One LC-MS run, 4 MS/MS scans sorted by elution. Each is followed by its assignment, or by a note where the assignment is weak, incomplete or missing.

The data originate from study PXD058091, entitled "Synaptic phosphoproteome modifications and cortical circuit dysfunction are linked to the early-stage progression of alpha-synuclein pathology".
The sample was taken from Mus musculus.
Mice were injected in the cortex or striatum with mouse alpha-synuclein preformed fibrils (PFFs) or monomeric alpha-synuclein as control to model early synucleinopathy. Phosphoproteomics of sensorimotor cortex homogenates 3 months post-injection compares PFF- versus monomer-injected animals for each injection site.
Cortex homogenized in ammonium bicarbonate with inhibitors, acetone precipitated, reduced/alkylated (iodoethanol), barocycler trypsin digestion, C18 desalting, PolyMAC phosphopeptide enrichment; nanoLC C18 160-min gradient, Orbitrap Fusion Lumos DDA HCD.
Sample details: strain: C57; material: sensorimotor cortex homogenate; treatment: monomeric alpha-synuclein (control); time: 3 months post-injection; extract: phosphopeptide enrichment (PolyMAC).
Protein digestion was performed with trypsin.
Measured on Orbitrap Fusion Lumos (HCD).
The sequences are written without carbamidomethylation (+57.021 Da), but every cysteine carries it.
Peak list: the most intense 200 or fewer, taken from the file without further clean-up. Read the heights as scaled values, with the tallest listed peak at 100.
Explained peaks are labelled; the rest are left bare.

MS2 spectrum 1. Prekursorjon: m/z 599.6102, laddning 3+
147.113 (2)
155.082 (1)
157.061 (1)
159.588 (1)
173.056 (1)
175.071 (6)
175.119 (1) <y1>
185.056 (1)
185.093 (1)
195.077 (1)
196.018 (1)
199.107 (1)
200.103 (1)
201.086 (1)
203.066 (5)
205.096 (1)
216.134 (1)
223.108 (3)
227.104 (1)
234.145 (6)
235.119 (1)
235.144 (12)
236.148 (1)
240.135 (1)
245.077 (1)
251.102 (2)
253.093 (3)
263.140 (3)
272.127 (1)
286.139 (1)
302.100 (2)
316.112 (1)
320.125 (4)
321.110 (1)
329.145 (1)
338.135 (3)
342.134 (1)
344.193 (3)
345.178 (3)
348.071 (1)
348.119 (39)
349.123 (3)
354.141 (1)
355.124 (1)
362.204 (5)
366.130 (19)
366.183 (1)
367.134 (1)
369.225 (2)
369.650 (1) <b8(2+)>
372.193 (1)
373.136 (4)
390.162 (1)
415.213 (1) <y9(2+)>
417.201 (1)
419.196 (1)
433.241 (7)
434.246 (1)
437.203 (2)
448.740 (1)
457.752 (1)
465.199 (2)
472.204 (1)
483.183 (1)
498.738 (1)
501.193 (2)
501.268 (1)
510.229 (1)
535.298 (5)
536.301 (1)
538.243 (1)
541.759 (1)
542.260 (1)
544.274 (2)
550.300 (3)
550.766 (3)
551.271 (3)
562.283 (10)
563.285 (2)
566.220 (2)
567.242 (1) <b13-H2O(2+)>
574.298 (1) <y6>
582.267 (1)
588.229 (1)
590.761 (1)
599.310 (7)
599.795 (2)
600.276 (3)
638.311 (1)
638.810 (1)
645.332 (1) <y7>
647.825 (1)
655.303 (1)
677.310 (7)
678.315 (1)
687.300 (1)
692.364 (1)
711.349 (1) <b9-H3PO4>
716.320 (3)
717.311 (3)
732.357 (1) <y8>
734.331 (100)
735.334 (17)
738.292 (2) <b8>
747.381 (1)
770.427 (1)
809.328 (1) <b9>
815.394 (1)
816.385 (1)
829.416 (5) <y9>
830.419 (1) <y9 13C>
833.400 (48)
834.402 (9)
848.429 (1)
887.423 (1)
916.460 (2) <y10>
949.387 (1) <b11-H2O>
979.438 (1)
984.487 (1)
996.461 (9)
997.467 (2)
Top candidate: RASGS[Phospho]AGAAASPSAAAAGER as its M+1 isotope
Match confidence: very low, 25%
Also possible: RAS[Phospho]GSAGAAASPSAAAAGER as its M+1 isotope (very low, 15%); RASGSAGAAAS[Phospho]PSAAAAGER as its M+1 isotope (very low, 5%)
Localization is not certain.

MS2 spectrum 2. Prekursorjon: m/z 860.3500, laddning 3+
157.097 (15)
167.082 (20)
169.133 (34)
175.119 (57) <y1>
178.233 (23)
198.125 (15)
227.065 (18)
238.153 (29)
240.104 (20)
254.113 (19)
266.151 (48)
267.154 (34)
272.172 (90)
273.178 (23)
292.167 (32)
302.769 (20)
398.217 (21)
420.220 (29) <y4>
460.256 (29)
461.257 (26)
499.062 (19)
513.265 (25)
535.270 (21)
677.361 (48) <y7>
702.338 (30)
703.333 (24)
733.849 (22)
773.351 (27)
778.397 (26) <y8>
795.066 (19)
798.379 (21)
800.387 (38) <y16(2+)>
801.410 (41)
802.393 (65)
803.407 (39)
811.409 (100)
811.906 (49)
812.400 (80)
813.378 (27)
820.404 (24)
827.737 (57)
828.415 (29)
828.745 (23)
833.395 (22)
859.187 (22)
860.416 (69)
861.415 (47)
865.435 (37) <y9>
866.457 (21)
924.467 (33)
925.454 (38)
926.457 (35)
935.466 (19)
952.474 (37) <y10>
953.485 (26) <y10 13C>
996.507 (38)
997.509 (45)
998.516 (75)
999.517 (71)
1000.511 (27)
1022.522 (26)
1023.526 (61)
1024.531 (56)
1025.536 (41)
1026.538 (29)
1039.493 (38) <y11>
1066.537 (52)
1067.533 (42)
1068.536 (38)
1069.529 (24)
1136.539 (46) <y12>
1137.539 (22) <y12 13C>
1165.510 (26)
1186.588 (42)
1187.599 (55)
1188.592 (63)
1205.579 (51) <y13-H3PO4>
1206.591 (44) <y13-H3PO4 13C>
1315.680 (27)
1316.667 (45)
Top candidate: S[Phospho]NSTETLS[Phospho]PAKS[Phospho]PSSSTGSIASSR
Match confidence: low, 45%
Also possible: SNS[Phospho]TETLS[Phospho]PAKS[Phospho]PSSSTGSIASSR (very low, 10%); S[Phospho]NSTET[Phospho]LSPAKS[Phospho]PSSSTGSIASSR (very low, 10%); S[Phospho]NS[Phospho]TETLSPAKS[Phospho]PSSSTGSIASSR (very low, 5%)
Localization is not certain.

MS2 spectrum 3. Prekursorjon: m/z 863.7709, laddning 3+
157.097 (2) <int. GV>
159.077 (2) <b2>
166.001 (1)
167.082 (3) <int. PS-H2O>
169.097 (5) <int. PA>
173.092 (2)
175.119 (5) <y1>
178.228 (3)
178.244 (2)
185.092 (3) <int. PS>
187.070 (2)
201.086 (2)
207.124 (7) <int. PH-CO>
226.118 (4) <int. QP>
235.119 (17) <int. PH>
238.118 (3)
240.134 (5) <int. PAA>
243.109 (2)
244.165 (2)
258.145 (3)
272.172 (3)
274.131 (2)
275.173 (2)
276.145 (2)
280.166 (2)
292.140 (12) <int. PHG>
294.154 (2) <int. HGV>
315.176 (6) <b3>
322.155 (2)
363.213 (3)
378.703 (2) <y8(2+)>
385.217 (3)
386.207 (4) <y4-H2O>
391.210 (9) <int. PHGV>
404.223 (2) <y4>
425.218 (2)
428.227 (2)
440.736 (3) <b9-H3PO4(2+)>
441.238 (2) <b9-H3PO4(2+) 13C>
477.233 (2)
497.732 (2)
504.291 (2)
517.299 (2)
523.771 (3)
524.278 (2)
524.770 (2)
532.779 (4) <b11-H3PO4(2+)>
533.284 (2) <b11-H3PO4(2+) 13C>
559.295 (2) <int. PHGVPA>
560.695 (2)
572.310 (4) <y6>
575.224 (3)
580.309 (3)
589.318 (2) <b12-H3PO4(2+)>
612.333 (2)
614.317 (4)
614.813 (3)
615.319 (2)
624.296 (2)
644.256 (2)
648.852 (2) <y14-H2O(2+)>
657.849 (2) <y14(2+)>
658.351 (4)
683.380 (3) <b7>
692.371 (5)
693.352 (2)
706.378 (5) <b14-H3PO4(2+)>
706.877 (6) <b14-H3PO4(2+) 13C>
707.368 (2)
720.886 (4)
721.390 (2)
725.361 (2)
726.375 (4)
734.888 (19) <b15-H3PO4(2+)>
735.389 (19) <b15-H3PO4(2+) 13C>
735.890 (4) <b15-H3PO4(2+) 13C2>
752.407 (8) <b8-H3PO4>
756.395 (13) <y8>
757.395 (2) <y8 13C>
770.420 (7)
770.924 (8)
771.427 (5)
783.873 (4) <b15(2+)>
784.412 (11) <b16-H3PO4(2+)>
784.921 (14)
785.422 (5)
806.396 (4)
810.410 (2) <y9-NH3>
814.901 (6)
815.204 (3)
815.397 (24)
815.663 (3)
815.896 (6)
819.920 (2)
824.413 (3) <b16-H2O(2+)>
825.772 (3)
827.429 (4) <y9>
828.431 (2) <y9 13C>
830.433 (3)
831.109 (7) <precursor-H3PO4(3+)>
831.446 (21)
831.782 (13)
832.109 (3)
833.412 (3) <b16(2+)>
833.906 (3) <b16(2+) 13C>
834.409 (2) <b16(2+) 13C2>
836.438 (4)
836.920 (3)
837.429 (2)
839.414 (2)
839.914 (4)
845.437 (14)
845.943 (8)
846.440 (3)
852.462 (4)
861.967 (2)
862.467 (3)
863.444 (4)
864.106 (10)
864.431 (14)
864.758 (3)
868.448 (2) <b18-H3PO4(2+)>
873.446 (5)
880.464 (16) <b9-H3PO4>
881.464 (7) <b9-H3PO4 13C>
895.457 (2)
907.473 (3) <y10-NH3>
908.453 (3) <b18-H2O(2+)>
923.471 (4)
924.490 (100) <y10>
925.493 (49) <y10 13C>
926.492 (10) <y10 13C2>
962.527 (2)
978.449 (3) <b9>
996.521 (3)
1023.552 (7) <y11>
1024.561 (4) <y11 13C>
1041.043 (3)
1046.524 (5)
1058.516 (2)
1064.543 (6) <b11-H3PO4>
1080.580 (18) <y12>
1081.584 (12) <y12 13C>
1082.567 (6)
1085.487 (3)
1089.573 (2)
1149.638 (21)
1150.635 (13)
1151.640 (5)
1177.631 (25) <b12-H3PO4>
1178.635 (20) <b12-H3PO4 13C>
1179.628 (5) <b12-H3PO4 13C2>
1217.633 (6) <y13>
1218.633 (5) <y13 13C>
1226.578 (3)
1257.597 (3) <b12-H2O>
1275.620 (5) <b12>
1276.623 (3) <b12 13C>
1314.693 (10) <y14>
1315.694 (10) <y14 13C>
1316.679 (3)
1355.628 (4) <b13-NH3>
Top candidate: ASRPLSAS[Phospho]QPSLPHGVPAPSPAASAR
Match confidence: fairly high, 90%

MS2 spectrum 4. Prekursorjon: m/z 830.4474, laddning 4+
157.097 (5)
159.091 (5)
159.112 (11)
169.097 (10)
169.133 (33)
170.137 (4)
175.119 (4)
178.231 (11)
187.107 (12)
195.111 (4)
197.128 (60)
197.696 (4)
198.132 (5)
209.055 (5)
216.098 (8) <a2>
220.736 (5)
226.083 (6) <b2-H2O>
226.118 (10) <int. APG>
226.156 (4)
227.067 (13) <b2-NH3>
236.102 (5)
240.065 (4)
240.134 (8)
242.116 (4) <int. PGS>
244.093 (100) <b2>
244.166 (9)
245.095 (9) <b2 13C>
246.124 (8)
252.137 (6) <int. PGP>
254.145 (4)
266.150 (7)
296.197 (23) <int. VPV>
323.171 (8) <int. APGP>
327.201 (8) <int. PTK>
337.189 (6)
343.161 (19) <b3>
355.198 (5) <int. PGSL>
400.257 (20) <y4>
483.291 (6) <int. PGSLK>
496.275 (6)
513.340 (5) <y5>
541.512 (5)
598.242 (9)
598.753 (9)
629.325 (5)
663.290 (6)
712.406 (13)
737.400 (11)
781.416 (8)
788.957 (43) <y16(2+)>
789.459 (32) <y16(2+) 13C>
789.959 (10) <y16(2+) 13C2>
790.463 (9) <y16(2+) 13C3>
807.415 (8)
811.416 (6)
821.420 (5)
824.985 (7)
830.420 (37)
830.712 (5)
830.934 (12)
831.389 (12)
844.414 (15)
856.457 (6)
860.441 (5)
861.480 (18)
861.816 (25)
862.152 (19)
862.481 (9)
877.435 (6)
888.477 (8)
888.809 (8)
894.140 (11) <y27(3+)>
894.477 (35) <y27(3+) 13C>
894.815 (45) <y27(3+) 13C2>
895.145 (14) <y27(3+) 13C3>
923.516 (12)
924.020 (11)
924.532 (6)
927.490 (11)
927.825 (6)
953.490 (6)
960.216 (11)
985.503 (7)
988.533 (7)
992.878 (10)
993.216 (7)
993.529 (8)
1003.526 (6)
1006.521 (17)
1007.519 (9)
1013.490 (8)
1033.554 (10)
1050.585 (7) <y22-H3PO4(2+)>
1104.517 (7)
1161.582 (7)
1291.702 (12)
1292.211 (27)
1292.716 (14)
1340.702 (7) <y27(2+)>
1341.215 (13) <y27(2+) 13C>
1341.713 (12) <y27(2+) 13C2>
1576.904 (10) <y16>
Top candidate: DQVPVVPGSLKGQS[Phospho]PTAPGPTKDQGAVLLGPVK as its M+1 isotope
Match confidence: medium, 80%
Also possible: DQVPVVPGS[Phospho]LKGQSPTAPGPTKDQGAVLLGPVK as its M+1 isotope (very low, 5%)
Localization is not certain.